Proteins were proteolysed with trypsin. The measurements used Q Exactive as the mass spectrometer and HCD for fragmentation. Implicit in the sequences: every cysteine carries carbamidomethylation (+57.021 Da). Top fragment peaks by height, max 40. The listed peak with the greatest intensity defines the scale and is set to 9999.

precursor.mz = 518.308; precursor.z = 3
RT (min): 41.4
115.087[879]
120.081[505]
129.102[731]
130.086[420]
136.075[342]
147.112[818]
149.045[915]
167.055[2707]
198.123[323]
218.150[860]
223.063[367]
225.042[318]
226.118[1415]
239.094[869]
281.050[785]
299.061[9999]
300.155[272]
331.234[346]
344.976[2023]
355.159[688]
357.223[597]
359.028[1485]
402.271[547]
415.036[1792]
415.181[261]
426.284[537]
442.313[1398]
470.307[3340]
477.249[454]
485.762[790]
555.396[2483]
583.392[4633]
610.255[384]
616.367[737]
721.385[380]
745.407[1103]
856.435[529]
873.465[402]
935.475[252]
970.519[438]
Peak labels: y1 +K 147.112; y2 +A 218.150; y3 +L 331.234; y4 +A 402.271; y6 +VD 616.367; y7 +E 745.407; y8 +Q 873.465; y9 +P 970.519; y9 2+ 485.762; b3 +RVT 357.223; b4 +I 470.307; b5 +L 583.392; y1-H2O 129.102; y1-NH3 130.086; y8-NH3 856.435; y9-NH3 2+ 477.249; b2-NH3 2+ 120.081; a4 442.313; a5 555.396; internal DAL 300.155; internal PQE 355.159; internal EVDA 415.181
Matches:
1. RVTILPQEVDALAK - almost certain
Modifications: none | Theoretical neutral mass: 1551.8984 Da | Intensity explained: 46% | Precursor neutral mass: 1551.902 Da | Order not shown by the fragments: R1-T3, V9-D10